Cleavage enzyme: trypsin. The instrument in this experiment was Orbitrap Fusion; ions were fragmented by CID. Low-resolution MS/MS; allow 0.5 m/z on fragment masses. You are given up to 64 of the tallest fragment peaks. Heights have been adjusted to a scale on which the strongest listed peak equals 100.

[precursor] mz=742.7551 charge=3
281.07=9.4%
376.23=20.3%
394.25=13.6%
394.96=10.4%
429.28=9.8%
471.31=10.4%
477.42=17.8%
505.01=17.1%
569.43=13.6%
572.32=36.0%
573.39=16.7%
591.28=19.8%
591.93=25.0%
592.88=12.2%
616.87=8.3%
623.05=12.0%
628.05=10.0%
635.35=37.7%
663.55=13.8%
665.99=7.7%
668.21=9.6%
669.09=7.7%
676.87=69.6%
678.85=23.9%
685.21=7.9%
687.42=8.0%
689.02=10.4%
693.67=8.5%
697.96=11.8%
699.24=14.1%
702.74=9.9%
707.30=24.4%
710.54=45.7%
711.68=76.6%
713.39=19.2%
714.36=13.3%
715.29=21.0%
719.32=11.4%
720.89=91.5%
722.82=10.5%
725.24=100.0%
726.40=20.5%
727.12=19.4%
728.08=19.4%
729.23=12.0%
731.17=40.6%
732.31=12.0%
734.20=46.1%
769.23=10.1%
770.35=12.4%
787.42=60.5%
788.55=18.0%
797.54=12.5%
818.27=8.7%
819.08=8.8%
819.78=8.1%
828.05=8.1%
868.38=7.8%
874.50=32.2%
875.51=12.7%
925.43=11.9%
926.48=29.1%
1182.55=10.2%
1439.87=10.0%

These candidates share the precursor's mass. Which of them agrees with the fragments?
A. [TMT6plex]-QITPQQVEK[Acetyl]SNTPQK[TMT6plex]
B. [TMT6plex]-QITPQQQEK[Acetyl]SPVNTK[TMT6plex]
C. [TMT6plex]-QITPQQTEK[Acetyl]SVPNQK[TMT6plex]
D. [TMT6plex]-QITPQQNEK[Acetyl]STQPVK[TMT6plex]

The answer is B. The b and y ions that match come to 10 for A, 20 for B, 11 for C and 10 for D.

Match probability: 99%
Annotated peaks: y1 at 376.23 | y3 at 591.28 | y5 at 787.42 | y5²⁺ at 394.25 | y6 at 874.50 | y10²⁺ at 715.29 | y12²⁺ at 828.05 | b2 at 471.31 | b3 at 572.32 | b5 at 797.54 | b6 at 925.43 | b8 at 1182.55 | b8²⁺ at 591.93 | b9²⁺ at 676.87 | b10 at 1439.87 | b10²⁺ at 720.89 | b12²⁺ at 818.27 | y2 or y10³⁺ at 477.42 | y11-H2O²⁺ or y5-NH3 at 770.35 | b3 isotope at 573.39 | y5 isotope at 788.55